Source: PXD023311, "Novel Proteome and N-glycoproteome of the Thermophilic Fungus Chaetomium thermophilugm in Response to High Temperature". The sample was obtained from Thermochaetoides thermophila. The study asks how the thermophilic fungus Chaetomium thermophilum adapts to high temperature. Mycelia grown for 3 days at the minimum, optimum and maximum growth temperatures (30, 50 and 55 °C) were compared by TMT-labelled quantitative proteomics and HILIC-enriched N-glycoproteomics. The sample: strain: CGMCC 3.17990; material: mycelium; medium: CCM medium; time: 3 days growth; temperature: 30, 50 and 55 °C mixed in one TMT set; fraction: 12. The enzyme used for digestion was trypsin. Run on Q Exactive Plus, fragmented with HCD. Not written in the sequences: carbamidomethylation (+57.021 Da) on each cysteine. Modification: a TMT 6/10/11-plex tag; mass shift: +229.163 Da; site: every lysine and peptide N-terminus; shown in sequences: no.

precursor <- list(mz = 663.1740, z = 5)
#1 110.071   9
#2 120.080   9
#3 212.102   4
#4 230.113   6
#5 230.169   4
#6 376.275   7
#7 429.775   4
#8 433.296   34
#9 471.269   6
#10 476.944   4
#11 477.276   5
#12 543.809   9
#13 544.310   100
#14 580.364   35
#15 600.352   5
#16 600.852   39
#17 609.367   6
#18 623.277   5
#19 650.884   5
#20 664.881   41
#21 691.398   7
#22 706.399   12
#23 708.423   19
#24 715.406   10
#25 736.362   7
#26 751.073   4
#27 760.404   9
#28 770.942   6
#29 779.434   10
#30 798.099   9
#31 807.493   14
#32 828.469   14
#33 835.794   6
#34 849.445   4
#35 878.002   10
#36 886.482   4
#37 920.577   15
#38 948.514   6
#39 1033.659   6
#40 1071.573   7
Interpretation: AKAEGGDIQTQVDAALDHLLVQFGK (prob. 99%)
Modifications: only the fixed ones
Formula: C139[13C]12H246N35[15N]3O44
Monoisotopic mass: 3310.8494 Da
Error: -4.8 ppm
Matched intensity: 87%
From protein: Transaldolase (CTHT_0013420, G0S1F6)
Location: 60-84
Species: Chaetomium thermophilum
Neutral mass: 3310.834 Da
Residues whose order the peaks leave open: A1-E4, G5-D7, A14-D17
Explained peaks: b7 2+ 544.310 | b9 2+ 664.881 | b8 2+ 600.852 | y3 580.364 | y2 433.296 | y4 708.423 | y6 920.577 | y5 807.493 | y13 2+ 828.469 | b10-H2O 2+ 706.399 | b11 2+ 779.434 | b10 2+ 715.406 | y14 2+ 878.002 | b18 3+ 760.404 | imm F 120.080 | b19 3+ 798.099 | imm H 110.071 | b17 2+ 1071.573 | y1 376.275 | y4-NH3 691.398 | b15-H2O 2+ 948.514 | b20 3+ 835.794 | int. QT 230.113 | y7 1033.659 | b4 2+ 429.775 | int. QT-H2O 212.102 | intact tag 230.169 | b13 2+ 886.482